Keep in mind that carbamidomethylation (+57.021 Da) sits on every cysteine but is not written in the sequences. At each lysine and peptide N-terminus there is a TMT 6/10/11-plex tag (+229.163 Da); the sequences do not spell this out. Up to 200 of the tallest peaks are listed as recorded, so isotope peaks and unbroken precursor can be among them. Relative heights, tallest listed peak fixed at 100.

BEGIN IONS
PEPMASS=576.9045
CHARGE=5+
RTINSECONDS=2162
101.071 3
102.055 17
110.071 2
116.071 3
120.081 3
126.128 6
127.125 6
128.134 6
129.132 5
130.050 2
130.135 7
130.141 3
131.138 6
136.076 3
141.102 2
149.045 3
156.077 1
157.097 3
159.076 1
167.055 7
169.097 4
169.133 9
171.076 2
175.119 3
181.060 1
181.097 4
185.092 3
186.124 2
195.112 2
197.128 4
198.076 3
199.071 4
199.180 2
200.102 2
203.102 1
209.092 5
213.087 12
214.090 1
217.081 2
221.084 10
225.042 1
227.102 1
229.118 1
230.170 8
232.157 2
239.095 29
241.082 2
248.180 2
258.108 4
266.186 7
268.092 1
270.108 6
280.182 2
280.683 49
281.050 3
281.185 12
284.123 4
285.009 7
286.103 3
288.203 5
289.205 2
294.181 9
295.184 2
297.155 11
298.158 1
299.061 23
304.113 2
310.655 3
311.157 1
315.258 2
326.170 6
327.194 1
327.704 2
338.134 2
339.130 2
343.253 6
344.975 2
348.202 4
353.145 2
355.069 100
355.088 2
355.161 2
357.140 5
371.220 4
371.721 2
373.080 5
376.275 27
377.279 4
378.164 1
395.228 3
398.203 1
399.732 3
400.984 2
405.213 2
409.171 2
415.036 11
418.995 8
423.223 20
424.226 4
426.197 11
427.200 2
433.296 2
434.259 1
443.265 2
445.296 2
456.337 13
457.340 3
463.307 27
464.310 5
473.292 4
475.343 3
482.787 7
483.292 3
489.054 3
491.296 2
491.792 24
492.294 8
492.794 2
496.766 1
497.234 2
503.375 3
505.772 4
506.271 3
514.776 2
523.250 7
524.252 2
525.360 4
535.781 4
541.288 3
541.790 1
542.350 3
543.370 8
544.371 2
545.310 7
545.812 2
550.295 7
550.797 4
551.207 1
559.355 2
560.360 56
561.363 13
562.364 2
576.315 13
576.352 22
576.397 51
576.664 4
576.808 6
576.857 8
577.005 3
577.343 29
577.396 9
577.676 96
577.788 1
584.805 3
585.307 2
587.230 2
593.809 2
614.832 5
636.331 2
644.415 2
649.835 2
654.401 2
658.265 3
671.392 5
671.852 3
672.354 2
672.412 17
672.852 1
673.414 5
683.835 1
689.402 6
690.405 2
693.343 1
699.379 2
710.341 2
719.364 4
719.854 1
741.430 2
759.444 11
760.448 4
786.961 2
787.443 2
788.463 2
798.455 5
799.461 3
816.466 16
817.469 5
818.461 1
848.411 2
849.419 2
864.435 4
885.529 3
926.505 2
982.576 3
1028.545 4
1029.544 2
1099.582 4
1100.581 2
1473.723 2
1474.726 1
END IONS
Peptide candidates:
1. ILSESGPDASTDAPAQEPPVEPSK, 99%
PTMs: only the fixed ones; Monoisotopic mass: 2879.4806 Da; Error: +1.9 ppm; Intensity explained: 44%; Neutral mass: 2879.486 Da
Labelled peaks: {"560.360": "y3", "280.683": "y3^2+", "463.307": "y2", "376.275": "y1", "491.792": "y7^2+", "423.223": "internal EPPV", "102.055": "E immonium", "672.412": "b4", "816.466": "b6", "456.337": "b2", "561.363": "y3 M+1", "281.185": "y3^2+ M+1", "426.197": "internal PAQE", "759.444": "b5", "297.155": "internal PAQ", "294.181": "internal PPV", "492.294": "y7^2+ M+1", "230.170": "intact tag", "543.370": "b3", "130.135": "reporter ion", "523.250": "internal PAQEP", "482.787": "y7-H2O^2+", "326.170": "internal PVE", "126.128": "reporter ion", "131.138": "reporter ion", "689.402": "y4", "343.253": "b1", "270.108": "internal GPD", "128.134": "reporter ion", "127.125": "reporter ion", "464.310": "y2 M+1", "357.140": "internal SGPD", "673.414": "b4 M+1", "817.469": "b6 M+1", "798.455": "b6-H2O", "129.132": "reporter ion", "671.392": "y4-H2O", "1028.545": "b8", "760.448": "b5 M+1", "1099.582": "b9", "284.123": "internal PDA", "525.360": "b3-H2O", "377.279": "y1 M+1", "424.226": "internal EPPV M+1", "130.141": "reporter ion", "542.350": "y3-H2O", "982.576": "y7", "286.103": "internal SES-H2O", "885.529": "y6", "457.340": "b2 M+1", "799.461": "b6-H2O M+1", "483.292": "y7-H2O^2+ M+1", "101.071": "Q immonium", "741.430": "b5-H2O", "587.230": "internal PDASTD", "232.157": "y2^2+", "355.161": "internal QEP", "544.371": "b3 M+1", "1473.723": "b13", "304.113": "internal SES", "427.200": "internal PAQE M+1", "492.794": "y7^2+ M+2", "644.415": "a4", "1100.581": "b9 M+1", "1029.544": "b8 M+1", "690.405": "y4 M+1", "445.296": "y2-H2O", "315.258": "a1", "295.184": "internal PPV M+1", "524.252": "internal PAQEP M+1", "788.463": "y5", "562.364": "y3 M+2", "443.265": "y6^2+", "654.401": "b4-H2O", "298.158": "internal PAQ M+1", "1474.726": "b13 M+1", "434.259": "y6-H2O^2+"}

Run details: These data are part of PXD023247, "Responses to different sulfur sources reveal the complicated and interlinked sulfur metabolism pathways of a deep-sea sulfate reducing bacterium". The sample comes from Oceanidesulfovibrio marinus. Protease for the digest: trypsin. Instrument: Q Exactive Plus, HCD.